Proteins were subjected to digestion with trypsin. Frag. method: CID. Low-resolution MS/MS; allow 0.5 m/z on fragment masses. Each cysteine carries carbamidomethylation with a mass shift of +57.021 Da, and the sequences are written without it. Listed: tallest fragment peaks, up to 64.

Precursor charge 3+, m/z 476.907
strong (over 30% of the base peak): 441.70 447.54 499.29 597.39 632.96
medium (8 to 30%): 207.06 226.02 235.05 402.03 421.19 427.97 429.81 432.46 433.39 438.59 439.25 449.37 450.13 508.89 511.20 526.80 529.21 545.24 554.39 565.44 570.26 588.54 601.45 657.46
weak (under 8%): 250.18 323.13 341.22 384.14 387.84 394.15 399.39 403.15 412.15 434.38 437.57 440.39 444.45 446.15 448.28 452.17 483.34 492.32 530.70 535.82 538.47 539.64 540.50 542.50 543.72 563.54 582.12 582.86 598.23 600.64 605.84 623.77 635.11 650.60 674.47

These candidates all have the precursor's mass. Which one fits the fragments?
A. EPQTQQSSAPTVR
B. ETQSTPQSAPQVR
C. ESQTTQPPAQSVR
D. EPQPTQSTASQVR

B: ETQSTPQSAPQVR. In terms of matched b and y ions, the counts are 3 for A, 10 for B, 6 for C and 5 for D.

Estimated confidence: 0.99
Fragment matches: 402.03 y3; 421.19 b8-H2O++; 441.70 y8++; 446.15 b4; 499.29 y4; 529.21 b5-H2O; 570.26 y5; 657.46 y6